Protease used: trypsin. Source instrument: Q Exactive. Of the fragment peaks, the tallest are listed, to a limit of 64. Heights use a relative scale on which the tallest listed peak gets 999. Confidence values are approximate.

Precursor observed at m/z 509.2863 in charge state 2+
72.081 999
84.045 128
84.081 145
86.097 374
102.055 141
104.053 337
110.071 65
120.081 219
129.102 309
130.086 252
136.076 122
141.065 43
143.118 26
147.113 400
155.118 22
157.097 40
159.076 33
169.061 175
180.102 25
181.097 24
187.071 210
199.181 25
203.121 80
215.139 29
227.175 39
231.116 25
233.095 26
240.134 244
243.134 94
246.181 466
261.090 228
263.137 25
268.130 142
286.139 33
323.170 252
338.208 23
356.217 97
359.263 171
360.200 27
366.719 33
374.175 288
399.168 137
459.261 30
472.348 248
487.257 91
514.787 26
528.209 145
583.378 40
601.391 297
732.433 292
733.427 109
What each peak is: [(147.113, "y_1"), (246.181, "y_2"), (359.263, "y_3"), (472.348, "y_4"), (601.391, "y_5"), (732.433, "y_6"), (366.719, "y_6 2+"), (187.071, "b_2"), (286.139, "b_3"), (129.102, "y_1-H2O"), (130.086, "y_1-NH3"), (583.378, "y_5-H2O"), (169.061, "b_2-H2O"), (268.130, "b_3-H2O"), (399.168, "b_4-H2O"), (528.209, "b_5-H2O"), (102.055, "a_1"), (159.076, "a_2"), (157.097, "int(GV)"), (199.181, "int(LI-CO)"), (203.121, "int(VM-CO)"), (215.139, "int(EL-CO)"), (227.175, "int(LI)"), (231.116, "int(VM)"), (233.095, "int(ME-CO)"), (243.134, "int(EL)"), (261.090, "int(ME)"), (338.208, "int(ELI-H2O)"), (356.217, "int(ELI)"), (374.175, "int(MEL)"), (487.257, "int(MELI)"), (72.081, "V immonium"), (84.045, "E-H2O immonium"), (84.081, "K-NH3 immonium"), (86.097, "L/I immonium"), (104.053, "M immonium")]
Proposed peptides:
1) EGVMELIVK	confident
Error: +0.4 ppm
Share of listed intensity explained: 84%
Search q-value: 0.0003
Observed mass: 1016.558 Da
Stretches of unproven order: E1-G2